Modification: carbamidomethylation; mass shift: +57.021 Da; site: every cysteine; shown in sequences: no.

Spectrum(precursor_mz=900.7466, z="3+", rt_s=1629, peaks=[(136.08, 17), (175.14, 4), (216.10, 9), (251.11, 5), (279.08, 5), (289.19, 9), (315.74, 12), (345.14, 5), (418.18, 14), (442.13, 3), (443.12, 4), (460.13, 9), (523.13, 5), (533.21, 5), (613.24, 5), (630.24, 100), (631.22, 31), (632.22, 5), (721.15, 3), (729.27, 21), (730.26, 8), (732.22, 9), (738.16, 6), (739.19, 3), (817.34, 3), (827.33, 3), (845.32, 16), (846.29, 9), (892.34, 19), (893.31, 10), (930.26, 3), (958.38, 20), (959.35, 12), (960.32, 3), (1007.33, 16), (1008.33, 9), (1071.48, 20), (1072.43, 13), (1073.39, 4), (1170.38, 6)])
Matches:
1. STMFQHIIISQEDYDYVPDENR - 0.99
Chemical formula: C118H174N30O41S; Error: +0.2 ppm; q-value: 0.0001; Protein match: Integrator complex subunit 1 (IntS1, Q9W1C5); Location: 1028-1049; Organism: Drosophila melanogaster
Peak assignments: y1 +R at 175.14, y2 +N at 289.19, y3 +E at 418.18, y4 +D at 533.21, y5 +P at 630.24, y5++ at 315.74, y6 +V at 729.27, y7 +Y at 892.34, y8 +D at 1007.33, y9 +Y at 1170.38, b6 at 732.22, b7 +I at 845.32, b8 +I at 958.38, b9 +I at 1071.48, y5-NH3 at 613.24, b7-H2O at 827.33, a7 at 817.34, imm. Y at 136.08, y5 isotope at 631.22, y6 isotope at 730.26, b7 isotope at 846.29, y7 isotope at 893.31, b8 isotope at 959.35, y8 isotope at 1008.33, b9 isotope at 1072.43

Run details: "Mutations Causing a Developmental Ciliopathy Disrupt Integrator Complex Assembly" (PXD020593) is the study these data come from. Species listed for the study: Drosophila melanogaster and Homo sapiens. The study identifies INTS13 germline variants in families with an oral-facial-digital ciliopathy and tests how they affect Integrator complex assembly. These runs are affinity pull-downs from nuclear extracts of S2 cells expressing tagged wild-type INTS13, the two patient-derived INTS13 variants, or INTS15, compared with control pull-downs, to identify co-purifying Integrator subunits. The peptides come from proteins digested with trypsin. What were the spectra measured on? Orbitrap Fusion. Fragments were measured at unit resolution, so match them within 0.5 m/z.